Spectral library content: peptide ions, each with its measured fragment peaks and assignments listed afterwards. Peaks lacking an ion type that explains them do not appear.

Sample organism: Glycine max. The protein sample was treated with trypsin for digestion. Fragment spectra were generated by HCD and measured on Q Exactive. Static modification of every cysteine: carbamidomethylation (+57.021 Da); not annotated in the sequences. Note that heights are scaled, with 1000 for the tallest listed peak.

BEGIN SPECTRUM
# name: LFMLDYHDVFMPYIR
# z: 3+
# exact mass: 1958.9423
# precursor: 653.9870
m/z & Rel. Int. & ion \\
175.119 & 69 & y1 \\
233.165 & 1000 & a2 \\
261.159 & 421 & b2 \\
360.158 & 76 & internal MLD \\
416.156 & 124 & internal DYH \\
548.318 & 435 & y4 \\
589.295 & 93 & y9++ \\
589.795 & 111 & y9++ iso1 \\
679.358 & 177 & y5 \\
784.879 & 112 & y12++ \\
826.425 & 369 & y6 \\
850.398 & 103 & y13++ \\
925.497 & 165 & y7 \\
1040.523 & 571 & y8 \\
1177.575 & 87 & y9 \\
1178.585 & 102 & y9 iso1 \\
1340.640 & 110 & y10 \\
END SPECTRUM
Confidence: almost certain, 99%

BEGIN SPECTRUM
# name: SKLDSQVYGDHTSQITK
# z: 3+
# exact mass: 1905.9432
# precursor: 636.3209
m/z & Rel. Int. & ion \\
136.076 & 302 & immonium Y \\
147.113 & 413 & y1 \\
198.124 & 277 & b2-H2O \\
199.108 & 136 & b2-NH3 \\
216.098 & 184 & internal SQ \\
216.134 & 1000 & b2 \\
239.114 & 169 & internal HT \\
248.160 & 525 & y2 \\
311.207 & 305 & b3-H2O \\
315.166 & 109 & internal SQV \\
329.218 & 123 & b3 \\
331.124 & 138 & internal DSQ \\
407.724 & 118 & y7++ \\
430.192 & 96 & internal DSQV \\
444.208 & 141 & internal LDSQ \\
575.280 & 119 & y10++ \\
576.335 & 310 & y5 \\
624.816 & 135 & y11++ \\
677.381 & 119 & y6 \\
732.359 & 108 & y13++ \\
781.362 & 109 & y14-NH3++ \\
789.871 & 669 & y14++ \\
814.440 & 176 & y7 \\
837.410 & 91 & y15-H2O++ \\
846.412 & 627 & y15++ \\
986.486 & 553 & y9 \\
1149.551 & 955 & y10 \\
END SPECTRUM
Confidence: almost certain, 99%